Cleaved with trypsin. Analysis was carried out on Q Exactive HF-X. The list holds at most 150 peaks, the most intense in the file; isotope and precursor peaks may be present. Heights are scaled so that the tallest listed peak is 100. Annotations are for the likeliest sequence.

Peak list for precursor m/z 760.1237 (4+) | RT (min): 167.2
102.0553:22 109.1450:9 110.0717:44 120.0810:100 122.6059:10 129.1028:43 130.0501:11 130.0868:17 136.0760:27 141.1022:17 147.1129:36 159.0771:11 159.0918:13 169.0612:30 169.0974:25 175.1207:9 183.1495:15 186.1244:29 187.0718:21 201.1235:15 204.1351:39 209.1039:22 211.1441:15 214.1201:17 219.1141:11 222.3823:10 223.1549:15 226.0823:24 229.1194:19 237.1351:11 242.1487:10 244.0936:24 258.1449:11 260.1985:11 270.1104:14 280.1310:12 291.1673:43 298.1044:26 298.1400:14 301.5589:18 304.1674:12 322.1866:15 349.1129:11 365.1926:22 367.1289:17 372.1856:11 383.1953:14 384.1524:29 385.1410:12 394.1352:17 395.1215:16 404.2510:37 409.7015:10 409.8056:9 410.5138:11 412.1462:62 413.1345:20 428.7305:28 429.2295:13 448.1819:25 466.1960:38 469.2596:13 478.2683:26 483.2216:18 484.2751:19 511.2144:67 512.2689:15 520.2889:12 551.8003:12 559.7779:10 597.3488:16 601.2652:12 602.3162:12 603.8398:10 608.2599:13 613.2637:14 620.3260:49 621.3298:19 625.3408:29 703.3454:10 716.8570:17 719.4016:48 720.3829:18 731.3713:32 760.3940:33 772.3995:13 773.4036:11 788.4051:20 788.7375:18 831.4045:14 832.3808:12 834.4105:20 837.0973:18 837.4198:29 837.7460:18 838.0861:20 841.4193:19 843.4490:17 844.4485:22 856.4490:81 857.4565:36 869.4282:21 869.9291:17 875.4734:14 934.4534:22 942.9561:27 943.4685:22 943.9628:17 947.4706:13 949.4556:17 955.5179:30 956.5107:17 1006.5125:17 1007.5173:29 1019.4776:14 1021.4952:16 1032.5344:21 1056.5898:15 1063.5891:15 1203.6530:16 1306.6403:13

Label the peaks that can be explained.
[(102.0553, "a1"), (110.0717, "imm. H"), (120.0810, "imm. F"), (129.1028, "y1-H2O"), (130.0868, "y1-NH3"), (147.1129, "y1"), (159.0771, "a2"), (169.0612, "b2-H2O"), (186.1244, "y2-H2O"), (187.0718, "b2"), (201.1235, "int VT"), (204.1351, "y2"), (209.1039, "int AH"), (214.1201, "int NV"), (219.1141, "int FA"), (226.0823, "int EN-H2O"), (229.1194, "int DL"), (237.1351, "int VH"), (244.0936, "int EN"), (258.1449, "int LSG"), (291.1673, "y3"), (298.1044, "b3-H2O"), (304.1674, "int VFG"), (322.1866, "int AHI"), (365.1926, "int GVAH"), (404.2510, "y4"), (412.1462, "b4-H2O"), (413.1345, "b4-NH3"), (428.7305, "y8++"), (429.2295, "y8++ isotope"), (469.2596, "y9-H2O++"), (478.2683, "y9++"), (511.2144, "b5-H2O"), (551.8003, "y10++"), (602.3162, "y11++"), (620.3260, "y6"), (621.3298, "y6 isotope"), (716.8570, "y13++"), (719.4016, "y7"), (832.3808, "b8"), (837.0973, "y23+++"), (856.4490, "y8"), (857.4565, "y8 isotope"), (869.4282, "y16++"), (869.9291, "y16++ isotope"), (934.4534, "y17-NH3++"), (942.9561, "y17++"), (955.5179, "y9"), (1203.6530, "y11")]

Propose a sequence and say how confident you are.
EGENVFGVAHIFASFNDTFVHVTDLSGK (confident, 99%)

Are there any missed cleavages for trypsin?
None were missed.

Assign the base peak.
m/z 120.0810 is imm. F: the immonium ion of phenylalanine.

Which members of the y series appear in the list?
y1, y2, y3, y4, y6, y7, y8, y9, y10, y11, y13, y16, y17 and y23.

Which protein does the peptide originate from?
40S ribosomal protein S14 (DPMN_035459, A0A9D4MAL8, Dreissena polymorpha), residues 60 to 87; the same sequence is also encoded elsewhere (other genes: 1).